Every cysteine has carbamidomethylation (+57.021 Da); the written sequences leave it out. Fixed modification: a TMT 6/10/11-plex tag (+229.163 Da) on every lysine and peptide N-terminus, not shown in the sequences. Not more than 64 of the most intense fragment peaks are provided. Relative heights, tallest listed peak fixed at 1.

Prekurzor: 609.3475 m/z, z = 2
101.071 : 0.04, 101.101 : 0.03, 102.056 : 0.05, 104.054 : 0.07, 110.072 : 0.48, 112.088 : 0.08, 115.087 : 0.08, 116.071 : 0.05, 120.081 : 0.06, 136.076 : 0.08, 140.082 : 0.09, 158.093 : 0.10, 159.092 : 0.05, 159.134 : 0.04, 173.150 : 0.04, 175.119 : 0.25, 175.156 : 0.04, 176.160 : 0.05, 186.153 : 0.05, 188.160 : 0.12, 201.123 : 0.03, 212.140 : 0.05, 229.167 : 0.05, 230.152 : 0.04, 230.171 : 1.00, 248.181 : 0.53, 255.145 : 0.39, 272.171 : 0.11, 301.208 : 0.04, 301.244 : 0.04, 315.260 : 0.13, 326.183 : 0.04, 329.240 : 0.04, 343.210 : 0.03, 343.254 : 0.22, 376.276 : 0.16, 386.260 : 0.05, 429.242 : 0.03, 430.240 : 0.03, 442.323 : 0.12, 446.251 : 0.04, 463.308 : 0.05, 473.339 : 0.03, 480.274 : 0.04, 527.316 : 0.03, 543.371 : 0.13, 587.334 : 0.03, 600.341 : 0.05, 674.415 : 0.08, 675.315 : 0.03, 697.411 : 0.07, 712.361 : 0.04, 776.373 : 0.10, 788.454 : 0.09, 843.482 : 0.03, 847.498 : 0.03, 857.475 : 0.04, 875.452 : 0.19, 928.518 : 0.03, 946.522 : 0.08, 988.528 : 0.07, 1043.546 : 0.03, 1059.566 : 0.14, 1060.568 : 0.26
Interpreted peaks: 175.119 y1 +R, 272.171 y2 +P, 343.210 y3 +A, 430.240 y4 +S, 675.315 y6 +MN, 776.373 y7 +T, 875.452 y8 +V, 343.254 b1 +L, 442.323 b2 +V, 543.371 b3 +T, 674.415 b4 +M, 788.454 b5 +N, 946.522 b7 +SA, 158.093 y1-NH3, 255.145 y2-NH3, 326.183 y3-NH3, 857.475 b6-H2O, 928.518 b7-H2O, 315.260 a1, 600.341 precursor-H2O(2+), 104.054 M immonium, 112.088 R-NH3 immonium, 230.171 tag ion
Putative peptide: LVTMNSAPR (0.99)
Monoisotopic mass: 1216.6801 Da
Matched intensity: 51%
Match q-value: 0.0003
Source protein: Amine oxidase (LOC100138645, A0AAA9T3Z5)
Order taken from the database: none

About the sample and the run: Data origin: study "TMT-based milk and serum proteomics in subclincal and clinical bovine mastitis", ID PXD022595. organism=Bos taurus. Conditions of this sample: material: serum. Proteins were digested with trypsin. Mass spectrometer used: Q Exactive.